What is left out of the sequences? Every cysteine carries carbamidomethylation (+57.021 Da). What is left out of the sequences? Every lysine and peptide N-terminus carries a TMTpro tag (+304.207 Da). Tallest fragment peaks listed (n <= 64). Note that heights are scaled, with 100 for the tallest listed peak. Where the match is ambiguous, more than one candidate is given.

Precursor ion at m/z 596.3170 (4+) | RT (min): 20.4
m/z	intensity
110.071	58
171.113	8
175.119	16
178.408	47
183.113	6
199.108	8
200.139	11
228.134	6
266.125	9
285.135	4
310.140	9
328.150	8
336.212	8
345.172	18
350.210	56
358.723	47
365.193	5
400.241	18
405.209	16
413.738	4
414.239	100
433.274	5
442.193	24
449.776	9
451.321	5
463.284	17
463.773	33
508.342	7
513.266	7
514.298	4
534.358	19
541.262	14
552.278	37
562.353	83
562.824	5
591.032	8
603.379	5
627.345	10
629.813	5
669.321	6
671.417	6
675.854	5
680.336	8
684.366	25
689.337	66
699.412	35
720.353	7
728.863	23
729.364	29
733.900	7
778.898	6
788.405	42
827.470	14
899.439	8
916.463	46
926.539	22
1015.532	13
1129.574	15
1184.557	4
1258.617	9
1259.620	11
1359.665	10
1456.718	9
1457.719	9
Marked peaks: y1+ +R (175.119); y3+ +TE (405.209); y4+ +F (552.278); y5+ +H (689.337); y5++ (345.172); y6+ +V (788.405); y7+ +Q (916.463); y8+ +V (1015.532); y9+ +N (1129.574); y10+ +E (1258.617); y10++ (629.813); y11+ +T (1359.665); y11++ (680.336); y12+ +P (1456.718); y12++ (728.863); b2+ +TG (463.284); b3+ +V (562.353); b4+ +H (699.412); b4++ (350.210); b5+ +Q (827.470); b5++ (414.239); b6+ +V (926.539); b6++ (463.773); b8++ +PT (562.824); b9++ +E (627.345); b10++ +N (684.366); b11++ +V (733.900); y7-NH3+ (899.439); y12-NH3++ (720.353); b10-NH3++ (675.854); a3+ (534.358); a4+ (671.417); PT-CO internal (171.113); PT internal (199.108); QV-CO internal (200.139); QV internal (228.134); HQ internal (266.125); HF internal (285.135); PTE-H2O internal (310.140); PTE internal (328.150); VHQ internal (365.193); PTEN internal (442.193); PTENV internal (541.262); PTENVQ internal (669.321); imm. H (110.071); y12++ M+1 (729.364); y10+ M+1 (1259.620); y12+ M+1 (1457.719)
Rank 1: TGVHQVPTENVQVHFTER
Chance of being right: 0.99
Theoretical neutral mass: 2381.2412 Da; Error: -1.0 ppm; Intensity explained: 84%; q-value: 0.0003; Protein: Calcyclin-binding protein (CACYBP, Q9HB71); Cleavage: one end was not made by the enzyme; Order not fixed by the main ion series: T1-G2, T16-E17

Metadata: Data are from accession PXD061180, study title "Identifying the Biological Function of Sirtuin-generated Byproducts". The sample material stems from Homo sapiens. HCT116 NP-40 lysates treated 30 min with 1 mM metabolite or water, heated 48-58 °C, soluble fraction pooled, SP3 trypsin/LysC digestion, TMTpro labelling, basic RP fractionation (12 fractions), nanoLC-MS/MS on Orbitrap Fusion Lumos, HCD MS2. Sample conditions: strain: HCT116; material: cell lysate; extract: soluble fraction after 48-58 °C heat gradient; multiplexed treatments: water control, O-acetyl-ADP-ribose, ADP-ribose, nicotinamide, NAD, AMP (1 mM each). Protease used: trypsin. Instrument used: Orbitrap Fusion Lumos. Fragmentation used: HCD.